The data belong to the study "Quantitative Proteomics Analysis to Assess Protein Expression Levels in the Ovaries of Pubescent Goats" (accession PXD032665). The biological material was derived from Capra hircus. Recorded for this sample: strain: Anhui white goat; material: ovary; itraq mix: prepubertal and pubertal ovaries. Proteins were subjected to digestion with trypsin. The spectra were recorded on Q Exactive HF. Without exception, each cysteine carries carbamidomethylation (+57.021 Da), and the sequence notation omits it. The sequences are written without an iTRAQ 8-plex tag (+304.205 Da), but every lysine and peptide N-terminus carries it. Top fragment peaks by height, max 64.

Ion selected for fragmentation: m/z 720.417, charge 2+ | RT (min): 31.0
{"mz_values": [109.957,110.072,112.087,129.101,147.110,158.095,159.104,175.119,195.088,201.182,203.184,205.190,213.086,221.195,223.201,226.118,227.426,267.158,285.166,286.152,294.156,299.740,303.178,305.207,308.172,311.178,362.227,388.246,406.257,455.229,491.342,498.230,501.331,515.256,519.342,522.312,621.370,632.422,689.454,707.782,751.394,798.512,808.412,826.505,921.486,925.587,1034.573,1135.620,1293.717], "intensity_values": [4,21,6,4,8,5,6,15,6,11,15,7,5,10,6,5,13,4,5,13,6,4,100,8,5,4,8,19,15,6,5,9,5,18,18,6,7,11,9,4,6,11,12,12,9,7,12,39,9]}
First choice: TLIGHVPDQR (confidence 0.99)
Modifications: only the fixed ones; Calculated mass: 1438.8199 Da; Intensity explained: 62%; Observed mass: 1438.819 Da; Order not fixed by the main ion series: P7-D8
What each peak is: 110.07 immonium H; 112.09 immonium R-NH3; 158.10 y1-NH3; 175.12 y1; 195.09 int(GH); 213.09 int(PD); 285.17 y2-H2O; 286.15 y2-NH3; 294.16 int(GHV); 303.18 y2; 308.17 int(IGH); 406.26 b1; 491.34 a2; 498.23 y4-NH3; 501.33 b2-H2O; 515.26 y4; 519.34 b2; 632.42 b3; 689.45 b4; 751.39 y6; 798.51 a5; 808.41 y7; 826.51 b5; 921.49 y8; 925.59 b6; 1034.57 y9